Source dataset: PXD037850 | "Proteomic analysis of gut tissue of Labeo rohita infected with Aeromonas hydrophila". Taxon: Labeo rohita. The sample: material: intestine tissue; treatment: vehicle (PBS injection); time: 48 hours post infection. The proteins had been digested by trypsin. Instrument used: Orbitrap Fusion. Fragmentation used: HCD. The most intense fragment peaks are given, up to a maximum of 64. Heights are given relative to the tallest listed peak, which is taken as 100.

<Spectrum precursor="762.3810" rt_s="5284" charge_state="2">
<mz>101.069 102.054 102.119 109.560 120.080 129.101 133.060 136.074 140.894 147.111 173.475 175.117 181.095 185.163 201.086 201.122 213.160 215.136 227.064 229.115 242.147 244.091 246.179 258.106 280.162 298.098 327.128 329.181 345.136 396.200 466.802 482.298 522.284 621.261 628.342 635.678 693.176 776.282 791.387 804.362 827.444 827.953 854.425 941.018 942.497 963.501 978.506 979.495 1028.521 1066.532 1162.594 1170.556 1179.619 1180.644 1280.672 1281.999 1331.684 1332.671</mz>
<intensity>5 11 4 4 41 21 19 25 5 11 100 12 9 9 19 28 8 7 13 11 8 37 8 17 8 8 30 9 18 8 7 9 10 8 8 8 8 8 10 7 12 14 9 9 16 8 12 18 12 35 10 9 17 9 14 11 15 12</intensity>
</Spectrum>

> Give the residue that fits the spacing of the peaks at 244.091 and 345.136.
The residue matching the gap of 101.045 is threonine (T), residue mass 101.048.

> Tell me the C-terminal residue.
K = lysine.

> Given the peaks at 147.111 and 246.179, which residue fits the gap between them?
A gap of 99.068 fits valine (V), residue mass 99.068.

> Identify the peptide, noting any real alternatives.
DQTLSSEIQEFVK, 99%

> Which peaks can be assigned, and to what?
* 147.111 = y1
* 246.179 = y2
* 522.284 = y4
* 979.495 = y8
* 1066.532 = y9
* 1179.619 = y10
* 1280.672 = y11
* 244.091 = b2
* 345.136 = b3
* 129.101 = y1-18
* 1162.594 = y10-17
* 227.064 = b2-17
* 327.128 = b3-18
* 101.069 = imm. Q
* 102.054 = imm. E
* 120.080 = imm. F

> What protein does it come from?
NLR family CARD domain-containing protein 3 (H4Q32_018181, A0ABQ8LEK5), residues 652 to 664.

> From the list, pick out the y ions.
y1, y2, y4, y8, y9, y10 and y11.

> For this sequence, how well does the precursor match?
-2.7 ppm, based on a calculated m/z of 762.3830.